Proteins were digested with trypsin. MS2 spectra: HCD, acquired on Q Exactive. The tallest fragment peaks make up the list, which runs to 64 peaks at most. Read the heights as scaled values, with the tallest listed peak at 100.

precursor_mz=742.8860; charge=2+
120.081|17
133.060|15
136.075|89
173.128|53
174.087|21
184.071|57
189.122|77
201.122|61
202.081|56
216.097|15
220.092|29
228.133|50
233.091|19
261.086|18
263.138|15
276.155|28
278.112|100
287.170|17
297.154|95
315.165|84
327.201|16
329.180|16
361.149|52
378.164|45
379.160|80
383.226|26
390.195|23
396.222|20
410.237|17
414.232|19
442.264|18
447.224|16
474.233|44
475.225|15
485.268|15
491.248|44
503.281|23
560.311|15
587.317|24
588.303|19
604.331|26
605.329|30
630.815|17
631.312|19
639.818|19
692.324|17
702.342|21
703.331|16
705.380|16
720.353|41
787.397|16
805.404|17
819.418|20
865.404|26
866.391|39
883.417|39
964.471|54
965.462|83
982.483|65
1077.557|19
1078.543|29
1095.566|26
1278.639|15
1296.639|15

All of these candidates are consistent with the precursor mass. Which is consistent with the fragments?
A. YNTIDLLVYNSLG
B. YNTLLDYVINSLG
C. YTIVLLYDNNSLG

It is B, YNTLLDYVINSLG.

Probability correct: 0.99
Peak identities:
278.112: b2
297.154: internal INS-H2O
136.075: imm. Y
315.165: internal INS
965.462: b8-NH3
379.160: b3
189.122: y2
982.483: b8
201.122: internal SL
184.071: internal NS-H2O
202.081: internal NS
964.471: b8-H2O
173.128: internal SL-CO
361.149: b3-H2O
228.133: internal IN
378.164: internal DYV
474.233: b4-H2O
491.248: internal LDYV
720.353: b6
866.391: b7-NH3
883.417: b7
605.329: b5
1078.543: b9-NH3
276.155: y3
865.404: b7-H2O
1095.566: b9
587.317: b5-H2O
390.195: y4
503.281: y5
174.087: internal NS-CO
702.342: b6-H2O
414.232: internal VINS
1077.557: b9-H2O
588.303: b5-NH3
261.086: b2-NH3
442.264: internal NTLL
703.331: b6-NH3
327.201: internal VIN
329.180: internal NTL
263.138: internal YV
1296.639: b11
485.268: y5-H2O
1278.639: b11-H2O
216.097: internal NT